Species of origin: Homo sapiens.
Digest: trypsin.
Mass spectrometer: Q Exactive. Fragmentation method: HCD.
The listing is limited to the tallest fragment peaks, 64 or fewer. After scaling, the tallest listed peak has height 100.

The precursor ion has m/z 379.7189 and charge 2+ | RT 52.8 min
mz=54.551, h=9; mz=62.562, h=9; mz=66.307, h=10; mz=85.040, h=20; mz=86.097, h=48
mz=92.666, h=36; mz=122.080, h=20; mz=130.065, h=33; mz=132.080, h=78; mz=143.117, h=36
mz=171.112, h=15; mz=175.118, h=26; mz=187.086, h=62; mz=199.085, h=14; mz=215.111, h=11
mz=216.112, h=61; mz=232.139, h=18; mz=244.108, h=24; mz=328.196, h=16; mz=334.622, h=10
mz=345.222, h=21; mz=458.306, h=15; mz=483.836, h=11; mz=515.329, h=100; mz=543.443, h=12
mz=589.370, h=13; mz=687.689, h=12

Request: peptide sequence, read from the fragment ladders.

A neutral mass of 757.423 Da follows from the precursor at m/z 379.7189 with charge 2+.

y ions, from the C-terminus, starting at water plus a proton (19.018):
y1 175.118: +156.100 = R
y2 232.139: +57.021 = G
y3 345.222: +113.083 = L/I
y4 458.306: +113.084 = L/I
y5 515.329: +57.023 = G
MH+ exceeds the last y ion by 243.10, corresponding to a gap that fits D + Q, or E + N, or G + W (order open)

These singly charged ions give only part of the sequence: [gap 243.10]GLLGR. Read L as L or I.

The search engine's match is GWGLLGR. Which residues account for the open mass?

Gap 243.10 -> GW (243.101)
Calculated mass 757.424 Da; observed 757.423 Da.

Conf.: very strong, 99%
Ion assignments:
175.118 → y_1
232.139 → y_2
345.222 → y_3
458.306 → y_4
515.329 → y_5
244.108 → b_2
215.111 → y_2-17
328.196 → y_3-17
216.112 → a_2
143.117 → internal GL-28
171.112 → internal GL
86.097 → imm. L/I